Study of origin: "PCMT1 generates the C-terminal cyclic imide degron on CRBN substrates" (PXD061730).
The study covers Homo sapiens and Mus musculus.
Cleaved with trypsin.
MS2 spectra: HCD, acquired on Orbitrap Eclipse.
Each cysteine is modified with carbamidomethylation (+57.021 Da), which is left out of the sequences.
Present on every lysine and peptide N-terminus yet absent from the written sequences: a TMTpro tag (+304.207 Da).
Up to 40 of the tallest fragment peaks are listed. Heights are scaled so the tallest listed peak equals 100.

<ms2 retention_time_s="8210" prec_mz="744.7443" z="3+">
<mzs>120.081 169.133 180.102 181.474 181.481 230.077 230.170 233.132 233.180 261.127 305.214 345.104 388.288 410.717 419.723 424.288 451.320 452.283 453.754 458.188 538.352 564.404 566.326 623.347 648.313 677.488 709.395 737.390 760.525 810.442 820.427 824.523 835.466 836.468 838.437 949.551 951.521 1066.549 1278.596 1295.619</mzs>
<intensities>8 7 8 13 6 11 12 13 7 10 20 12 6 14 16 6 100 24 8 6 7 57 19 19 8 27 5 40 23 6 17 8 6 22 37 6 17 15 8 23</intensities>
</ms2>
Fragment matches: y1 (451.320); y2 (564.404); y3 (677.488); y4 (824.523); b1 (452.283); b2 (566.326); b3 (623.347); b4 (737.390); b5 (838.437); b6 (951.521); b7 (1066.549); b9 (1295.619); y4-CH4SO (760.525); b5-H2O (820.427); b9-NH3 (1278.596); a1 (424.288); a4 (709.395); a5 (810.442); int(DN) (230.077); int(IM(ox)-CO) (233.132); int(IM(ox)) (261.127); int(DND) (345.104); int(LDND) (458.188); Imm-F (120.081); cleaved tag (305.214)
Candidates, best first: {"FNGNTLDNDIM(ox)LIK": "99%"}
Formula: C86[13C]14H164N20[15N]4O30S
Monoisotopic mass: 2231.2117 Da
Precursor mass error: -0.3 ppm
Bonds covered: 12 of 13
Source protein: Trypsin (P00761)
Residues: 84-97
Taxon: Sus scrofa
Observed mass: 2231.211 Da
Peptide ends: one end was not made by the enzyme
Order not shown by the fragments: N8-D9